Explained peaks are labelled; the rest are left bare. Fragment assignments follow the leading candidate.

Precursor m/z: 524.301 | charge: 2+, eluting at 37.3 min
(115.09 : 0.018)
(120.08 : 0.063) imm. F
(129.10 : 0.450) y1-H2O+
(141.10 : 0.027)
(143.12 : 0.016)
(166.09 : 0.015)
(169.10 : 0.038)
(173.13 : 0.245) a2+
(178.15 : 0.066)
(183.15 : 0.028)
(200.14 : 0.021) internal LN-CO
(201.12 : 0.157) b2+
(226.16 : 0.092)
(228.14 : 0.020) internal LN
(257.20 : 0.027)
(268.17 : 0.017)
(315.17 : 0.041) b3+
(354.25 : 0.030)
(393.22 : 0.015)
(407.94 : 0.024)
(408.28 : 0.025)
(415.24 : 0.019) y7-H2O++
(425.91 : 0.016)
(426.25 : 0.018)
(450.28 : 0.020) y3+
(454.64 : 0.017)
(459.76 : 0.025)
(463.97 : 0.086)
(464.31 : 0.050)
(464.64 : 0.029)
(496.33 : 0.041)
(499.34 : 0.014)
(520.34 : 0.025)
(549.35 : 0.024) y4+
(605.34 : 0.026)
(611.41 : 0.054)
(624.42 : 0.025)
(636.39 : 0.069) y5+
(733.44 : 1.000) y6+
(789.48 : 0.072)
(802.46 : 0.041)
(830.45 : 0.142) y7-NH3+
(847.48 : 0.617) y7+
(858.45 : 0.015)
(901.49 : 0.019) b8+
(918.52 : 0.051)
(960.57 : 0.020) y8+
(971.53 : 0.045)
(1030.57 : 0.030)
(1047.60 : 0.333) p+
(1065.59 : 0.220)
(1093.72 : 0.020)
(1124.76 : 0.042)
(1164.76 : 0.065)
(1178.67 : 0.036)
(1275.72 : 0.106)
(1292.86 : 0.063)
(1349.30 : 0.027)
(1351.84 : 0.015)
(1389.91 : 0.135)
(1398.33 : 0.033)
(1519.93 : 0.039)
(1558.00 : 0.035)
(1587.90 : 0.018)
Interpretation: SLNPSVRFK, 99%
Mods: none
Chemical formula: C47H78N14O13
Theoretical neutral mass: 1046.5873 Da
Species: Homo sapiens

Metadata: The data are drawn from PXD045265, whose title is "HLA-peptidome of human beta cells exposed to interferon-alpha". The sample derives from Homo sapiens. The sample: strain: ECN90 beta-cell line; material: pancreatic beta cells; treatment: interferon-alpha; fraction: odd HPLC fractions pool. The experiment did not involve protease digestion of the sample. Data were collected on Q Exactive HF.